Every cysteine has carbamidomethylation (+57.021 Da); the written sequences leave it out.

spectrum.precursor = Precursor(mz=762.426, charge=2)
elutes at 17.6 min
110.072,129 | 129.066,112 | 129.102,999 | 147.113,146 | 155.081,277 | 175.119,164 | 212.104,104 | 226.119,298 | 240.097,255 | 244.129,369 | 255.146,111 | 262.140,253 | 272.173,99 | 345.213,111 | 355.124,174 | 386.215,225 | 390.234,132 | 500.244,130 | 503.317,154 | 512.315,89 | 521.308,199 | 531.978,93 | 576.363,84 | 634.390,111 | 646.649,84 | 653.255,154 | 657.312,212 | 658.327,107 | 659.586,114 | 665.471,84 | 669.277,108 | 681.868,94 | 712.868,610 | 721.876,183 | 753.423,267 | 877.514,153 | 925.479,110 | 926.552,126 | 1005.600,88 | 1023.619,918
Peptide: EQDKPPNLVLKDK, very strong
PTMs: none | Elemental formula: C67H114N18O22 | Calculated mass: 1522.8355 Da | Share of listed intensity explained: 51% | Protein match: Peptidyl-prolyl cis-trans isomerase-like 4 (PPIL4, Q8WUA2) | Organism: Homo sapiens
Labelled peaks: 147.11 -> y1, 262.14 -> y2, 390.23 -> y3, 503.32 -> y4, 1023.62 -> y9, 512.32 -> y9++, 576.36 -> y10++, 129.10 -> y1-H2O, 244.13 -> y2-H2O, 1005.60 -> y9-H2O, 240.10 -> b2-H2O, 355.12 -> b3-H2O, 753.42 -> p-H2O++, 521.31 -> internal PPNLV, 634.39 -> internal PPNLVL

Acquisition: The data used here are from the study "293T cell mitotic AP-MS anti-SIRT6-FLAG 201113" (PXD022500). Origin (species): Homo sapiens. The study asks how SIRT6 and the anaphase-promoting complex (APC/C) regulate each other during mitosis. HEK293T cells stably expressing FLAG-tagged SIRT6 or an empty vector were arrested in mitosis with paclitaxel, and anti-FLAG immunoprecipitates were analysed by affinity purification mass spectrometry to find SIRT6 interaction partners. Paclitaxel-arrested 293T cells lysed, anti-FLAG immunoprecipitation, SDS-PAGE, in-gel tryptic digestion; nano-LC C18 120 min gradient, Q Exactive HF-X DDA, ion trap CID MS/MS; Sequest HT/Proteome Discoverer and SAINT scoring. Proteins were digested with trypsin. The method of fragmentation was HCD.